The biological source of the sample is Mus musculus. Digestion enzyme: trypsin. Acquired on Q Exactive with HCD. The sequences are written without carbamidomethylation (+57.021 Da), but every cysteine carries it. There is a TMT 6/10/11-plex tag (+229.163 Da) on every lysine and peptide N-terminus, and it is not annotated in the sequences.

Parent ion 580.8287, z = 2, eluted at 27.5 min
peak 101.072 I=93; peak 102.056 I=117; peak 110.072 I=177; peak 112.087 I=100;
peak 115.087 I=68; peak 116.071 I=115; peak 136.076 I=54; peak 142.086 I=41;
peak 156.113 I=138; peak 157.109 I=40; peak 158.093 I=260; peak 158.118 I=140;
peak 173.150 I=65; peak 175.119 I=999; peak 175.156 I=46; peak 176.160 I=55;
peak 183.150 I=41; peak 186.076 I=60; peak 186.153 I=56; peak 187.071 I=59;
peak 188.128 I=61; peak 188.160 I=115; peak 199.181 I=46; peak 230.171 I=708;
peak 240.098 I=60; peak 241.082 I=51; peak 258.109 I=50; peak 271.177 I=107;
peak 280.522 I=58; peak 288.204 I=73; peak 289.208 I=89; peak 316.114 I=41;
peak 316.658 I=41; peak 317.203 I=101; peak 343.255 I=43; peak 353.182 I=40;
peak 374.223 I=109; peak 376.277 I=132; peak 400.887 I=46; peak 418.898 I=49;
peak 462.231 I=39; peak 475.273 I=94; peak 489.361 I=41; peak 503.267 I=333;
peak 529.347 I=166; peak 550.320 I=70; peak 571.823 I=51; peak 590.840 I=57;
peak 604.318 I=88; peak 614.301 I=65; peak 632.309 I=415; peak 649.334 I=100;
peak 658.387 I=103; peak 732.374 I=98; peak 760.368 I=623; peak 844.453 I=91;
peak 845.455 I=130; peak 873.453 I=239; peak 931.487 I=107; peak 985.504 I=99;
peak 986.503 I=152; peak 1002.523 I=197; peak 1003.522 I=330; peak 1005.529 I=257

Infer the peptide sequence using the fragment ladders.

The precursor m/z of 580.8287 at charge 2+ translates to a neutral mass of 1159.643 Da.

y series, read from the C-terminus, starting from water plus a proton (19.018):
y1 175.119: +156.101 = R
y2 288.204: +113.085 = L/I
y4 529.347: +241.143 = perhaps L/I + Q (order unknown)
y5 658.387: +129.040 = E
y? 844.453: +186.066 = perhaps W, or A + D, or E + G (order unknown)
From the last y ion to the whole peptide (MH+): 316.20 = S with the terminal +229.16

b series read N-terminus first; origin at a proton (1.007):
b1 317.203: +316.196 = S with the terminal +229.16
b2 374.223: +57.020 = G
b3 503.267: +129.044 = E
b4 632.309: +129.042 = E
b5 760.368: +128.059 = Q
b6 873.453: +113.085 = L/I
Subtract the last b ion from the whole peptide (MH+, less water): 269.19 = perhaps L/I + R (order unknown)

The matched sequence, SGEEQLLR, has a theoretical mass of 1159.640 Da. Telling L from I takes more than these masses.

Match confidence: high, 99%
Assigned peaks: 101.072 [immonium Q]; 102.056 [immonium E]; 112.087 [immonium R-17]; 157.109 [y1-18]; 158.093 [y1-17]; 175.119 [y1]; 187.071 [internal-GE]; 230.171 [whole tag]; 240.098 [internal-EQ-18]; 258.109 [internal-EQ]; 271.177 [y2-17]; 288.204 [y2]; 289.208 [a1]; 316.114 [internal-GEE]; 317.203 [b1]; 374.223 [b2]; 475.273 [a3]; 503.267 [b3]; 529.347 [y4]; 571.823 [precursor-18(2+)]; 604.318 [a4]; 614.301 [b4-18]; 632.309 [b4]; 658.387 [y5]; 732.374 [a5]; 760.368 [b5]; 844.453 [y7]; 845.455 [a6]; 873.453 [b6]